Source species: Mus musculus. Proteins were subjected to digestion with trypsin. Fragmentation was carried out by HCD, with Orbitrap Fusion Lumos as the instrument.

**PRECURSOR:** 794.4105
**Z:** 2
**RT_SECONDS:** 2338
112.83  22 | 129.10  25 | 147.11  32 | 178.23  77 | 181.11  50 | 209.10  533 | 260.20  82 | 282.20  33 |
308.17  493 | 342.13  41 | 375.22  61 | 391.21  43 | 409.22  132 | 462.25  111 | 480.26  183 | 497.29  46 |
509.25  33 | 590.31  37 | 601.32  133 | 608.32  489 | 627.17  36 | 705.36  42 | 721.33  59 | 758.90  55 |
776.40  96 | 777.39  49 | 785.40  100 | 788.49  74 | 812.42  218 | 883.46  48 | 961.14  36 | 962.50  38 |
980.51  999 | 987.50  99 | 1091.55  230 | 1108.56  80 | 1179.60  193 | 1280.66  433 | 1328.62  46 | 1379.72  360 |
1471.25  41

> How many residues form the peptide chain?
Residues: 15.

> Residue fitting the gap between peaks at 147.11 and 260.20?
That is a gap of 113.09, so it matches leucine or isoleucine (L/I) (residue mass 113.08).

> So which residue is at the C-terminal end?
K, that is, lysine.

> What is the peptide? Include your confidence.
AHVTAQPAPNPEDLK (0.99)

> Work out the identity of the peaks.
| m/z | ion |
|---|---|
| 129.10 | y1-H2O |
| 147.11 | y1 |
| 181.11 | a2 |
| 209.10 | b2 |
| 260.20 | y2 |
| 308.17 | b3 |
| 342.13 | int(PED) |
| 375.22 | y3 |
| 391.21 | b4-H2O |
| 409.22 | b4 |
| 462.25 | b5-H2O |
| 480.26 | b5 |
| 590.31 | y11++ |
| 601.32 | y5 |
| 608.32 | b6 |
| 705.36 | b7 |
| 758.90 | y14++ |
| 776.40 | b8 |
| 785.40 | precursor-H2O++ |
| 812.42 | y7 |
| 883.46 | y8 |
| 962.50 | y9-H2O |
| 980.51 | y9 |
| 987.50 | b10 |
| 1091.55 | y10-NH3 |
| 1108.56 | y10 |
| 1179.60 | y11 |
| 1280.66 | y12 |
| 1328.62 | b13 |
| 1379.72 | y13 |

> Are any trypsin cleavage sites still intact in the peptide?
There are none.

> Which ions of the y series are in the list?
y1, y2, y3, y5, y7, y8, y9, y10, y11, y12, y13 and y14.

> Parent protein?
Alpha-2-macroglobulin (A2M, Q7SIH1, Bos taurus), residues 1252 to 1266.